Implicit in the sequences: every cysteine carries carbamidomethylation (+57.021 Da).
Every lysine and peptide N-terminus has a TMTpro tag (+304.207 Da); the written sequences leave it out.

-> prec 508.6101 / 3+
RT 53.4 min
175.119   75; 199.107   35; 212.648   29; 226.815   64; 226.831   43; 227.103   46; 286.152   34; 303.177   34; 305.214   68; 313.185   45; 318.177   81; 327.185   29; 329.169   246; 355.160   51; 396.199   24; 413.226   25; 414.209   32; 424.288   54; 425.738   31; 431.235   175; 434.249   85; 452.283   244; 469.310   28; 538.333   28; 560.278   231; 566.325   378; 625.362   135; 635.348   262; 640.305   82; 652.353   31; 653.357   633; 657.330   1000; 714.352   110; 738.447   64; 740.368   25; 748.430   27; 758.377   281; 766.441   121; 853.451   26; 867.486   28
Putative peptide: FNSLTPEQQR (confidence 99%)
Mods: only the fixed ones; Precursor mass error: +1.3 ppm; Bond coverage: 9 of 9; Order taken from the database: none
Annotated peaks: 175.119 [y_1], 199.107 [int TP], 227.103 [int PE], 286.152 [y_2-NH3], 303.177 [y_2], 305.214 [tag ion], 329.169 [y_5++], 355.160 [int PEQ], 413.226 [y_3-H2O], 414.209 [y_3-NH3], 424.288 [a_1], 431.235 [y_3], 452.283 [b_1], 538.333 [a_2], 560.278 [y_4], 566.325 [b_2], 625.362 [a_3], 635.348 [b_3-H2O], 640.305 [y_5-NH3], 653.357 [b_3], 657.330 [y_5], 738.447 [a_4], 740.368 [y_6-H2O], 748.430 [b_4-H2O], 758.377 [y_6], 766.441 [b_4], 853.451 [y_7-H2O], 867.486 [b_5]

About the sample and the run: Cleaved with trypsin. Source instrument: Orbitrap Fusion Lumos.